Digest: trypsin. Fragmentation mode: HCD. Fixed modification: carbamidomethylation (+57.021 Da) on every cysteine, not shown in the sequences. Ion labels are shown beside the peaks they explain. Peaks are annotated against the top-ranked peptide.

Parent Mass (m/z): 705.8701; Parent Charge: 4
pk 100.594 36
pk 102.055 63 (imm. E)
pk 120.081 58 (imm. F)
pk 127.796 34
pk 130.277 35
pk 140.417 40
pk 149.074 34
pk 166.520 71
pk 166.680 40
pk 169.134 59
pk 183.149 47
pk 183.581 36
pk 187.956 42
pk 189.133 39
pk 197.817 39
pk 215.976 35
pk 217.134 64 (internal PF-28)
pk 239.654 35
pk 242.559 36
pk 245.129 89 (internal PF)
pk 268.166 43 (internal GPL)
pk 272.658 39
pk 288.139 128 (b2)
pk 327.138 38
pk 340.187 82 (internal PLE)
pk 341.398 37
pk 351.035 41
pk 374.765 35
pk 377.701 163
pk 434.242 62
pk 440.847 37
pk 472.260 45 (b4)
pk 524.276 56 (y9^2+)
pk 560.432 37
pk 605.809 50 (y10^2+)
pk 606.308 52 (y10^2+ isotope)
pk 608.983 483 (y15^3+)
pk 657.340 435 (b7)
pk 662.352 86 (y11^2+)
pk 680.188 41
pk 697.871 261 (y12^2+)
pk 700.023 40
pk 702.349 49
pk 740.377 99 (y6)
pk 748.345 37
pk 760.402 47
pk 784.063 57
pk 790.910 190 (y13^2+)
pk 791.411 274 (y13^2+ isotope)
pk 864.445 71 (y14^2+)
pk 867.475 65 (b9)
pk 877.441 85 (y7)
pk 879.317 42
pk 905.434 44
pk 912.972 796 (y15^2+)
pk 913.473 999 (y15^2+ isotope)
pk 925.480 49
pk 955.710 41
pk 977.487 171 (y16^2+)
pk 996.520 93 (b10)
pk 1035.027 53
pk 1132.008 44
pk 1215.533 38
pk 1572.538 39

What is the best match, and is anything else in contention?
[Carbamyl]-LMLAAGGPLEPFWALYAVHNQSHVR
Reliability: 99%